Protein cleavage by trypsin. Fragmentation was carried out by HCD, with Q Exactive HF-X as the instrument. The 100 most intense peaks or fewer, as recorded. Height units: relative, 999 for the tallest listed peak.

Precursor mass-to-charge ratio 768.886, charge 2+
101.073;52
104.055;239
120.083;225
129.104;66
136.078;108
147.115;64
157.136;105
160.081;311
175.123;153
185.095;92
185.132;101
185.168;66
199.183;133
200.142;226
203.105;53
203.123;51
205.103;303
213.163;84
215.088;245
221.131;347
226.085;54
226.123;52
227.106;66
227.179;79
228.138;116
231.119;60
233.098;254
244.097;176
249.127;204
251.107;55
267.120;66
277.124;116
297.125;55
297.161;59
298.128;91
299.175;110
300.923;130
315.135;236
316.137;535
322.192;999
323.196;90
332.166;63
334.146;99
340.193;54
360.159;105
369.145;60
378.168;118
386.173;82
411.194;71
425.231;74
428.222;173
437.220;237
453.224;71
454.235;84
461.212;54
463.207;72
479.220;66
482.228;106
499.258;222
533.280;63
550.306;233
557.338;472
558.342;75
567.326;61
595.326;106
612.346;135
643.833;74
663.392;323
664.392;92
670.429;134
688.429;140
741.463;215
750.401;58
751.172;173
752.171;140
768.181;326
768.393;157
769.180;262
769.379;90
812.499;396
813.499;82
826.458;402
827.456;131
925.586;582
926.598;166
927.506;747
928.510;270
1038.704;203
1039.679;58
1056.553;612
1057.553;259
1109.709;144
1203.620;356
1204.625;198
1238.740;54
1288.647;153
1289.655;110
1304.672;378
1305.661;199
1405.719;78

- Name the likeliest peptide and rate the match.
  {"MTTFETYLIDFR": "99%"}

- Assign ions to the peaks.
  322.192 [y2] | 927.506 [y7] | 1056.553 [y8] | 316.137 [b3-H2O] | 826.458 [y6] | 1304.672 [y10] | 1203.620 [y9] | 221.131 [internal TF-CO] | 663.392 [y5] | 205.103 [a2] | 928.510 [y7+i] | 1057.553 [y8+i] | 233.098 [b2] | 215.088 [b2-H2O] | 104.055 [immonium M] | 437.220 [y3] | 550.306 [y4] | 120.083 [immonium F] | 249.127 [internal TF] | 1204.625 [y9+i] | 175.123 [y1] | 199.183 [internal LI-CO] | 827.456 [y6+i] | 277.124 [internal FE] | 136.078 [immonium Y] | 334.146 [b3] | 185.095 [internal TT-H2O] | 664.392 [y5+i] | 323.196 [y2+i] | 227.179 [internal LI] | 1405.719 [y11] | 643.833 [y10-H2O(2+)] | 463.207 [b4-H2O] | 479.220 [internal TTFE] | 533.280 [y4-NH3] | 203.105 [internal TT]
Probable second peptide in the scan: ALNEAIIAALPELAK (2+), giving 147.115 [y1] | 185.132 [b2] | 299.175 [b3] | 428.222 [b4] | 499.258 [b5] | 557.338 [y5] | 612.346 [b6] | 741.463 [y7] | 812.499 [y8] | 925.586 [y9] | 1109.709 [y11]